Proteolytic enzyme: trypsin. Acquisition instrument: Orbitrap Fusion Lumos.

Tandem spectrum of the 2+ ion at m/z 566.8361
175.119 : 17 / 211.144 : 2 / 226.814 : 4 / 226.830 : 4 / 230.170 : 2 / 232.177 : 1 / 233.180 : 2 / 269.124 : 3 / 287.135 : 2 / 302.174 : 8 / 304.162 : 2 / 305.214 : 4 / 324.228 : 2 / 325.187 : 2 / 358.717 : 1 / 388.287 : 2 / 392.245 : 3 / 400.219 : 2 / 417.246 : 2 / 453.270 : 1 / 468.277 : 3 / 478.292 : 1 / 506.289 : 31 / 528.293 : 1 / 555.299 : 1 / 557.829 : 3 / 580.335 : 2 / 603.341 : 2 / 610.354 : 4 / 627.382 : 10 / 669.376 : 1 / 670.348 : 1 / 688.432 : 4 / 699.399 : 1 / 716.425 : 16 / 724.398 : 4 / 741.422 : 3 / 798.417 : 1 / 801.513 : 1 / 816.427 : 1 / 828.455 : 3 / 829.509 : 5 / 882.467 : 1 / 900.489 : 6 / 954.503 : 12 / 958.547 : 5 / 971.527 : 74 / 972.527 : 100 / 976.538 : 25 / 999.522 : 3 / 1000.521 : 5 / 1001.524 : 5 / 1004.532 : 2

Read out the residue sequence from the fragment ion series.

Precursor record: m/z 566.8361 | charge 2+ | neutral mass 1131.658 Da.

y series from the C-terminal end, starting value H2O + H+ (19.018):
y1 175.119: +156.101 = R
y2 304.162: +129.043 = E
y3 417.246: +113.084 = L/I
y5 627.382: +210.136 = a gap that fits L/I + P (order open)
y6 741.422: +114.040 = N
Difference between MH+ and the last y ion: 391.24 = S with the terminal +304.21

b series, read from the N-terminus, beginning at a proton (1.007):
b1 392.245: +391.238 = S with the terminal +304.21
b2 506.289: +114.044 = N
b3 603.341: +97.052 = P
b4 716.425: +113.084 = L/I
b5 829.509: +113.084 = L/I
b6 958.547: +129.038 = E
Going from the last b ion to the whole peptide (MH+ minus water): 156.11 = R

Record: peptide (tmtpro)-SNPLIER, matched; mass 1131.657 Da, calculated. Telling L from I takes more than these masses.

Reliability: 0.99
Peak identities: y1 175.119 | y2-NH3 287.135 | y2 304.162 | cleaved tag 305.214 | int(PLI) 324.228 | int(NPL) 325.187 | b1 392.245 | y3-NH3 400.219 | y3 417.246 | int(PLIE) 453.270 | a2 478.292 | b2 506.289 | precursor-H2O(2+) 557.829 | b3 603.341 | y5-NH3 610.354 | y5 627.382 | a4 688.432 | b4-NH3 699.399 | b4 716.425 | y6-NH3 724.398 | y6 741.422 | a5 801.513 | b5 829.509 | b6 958.547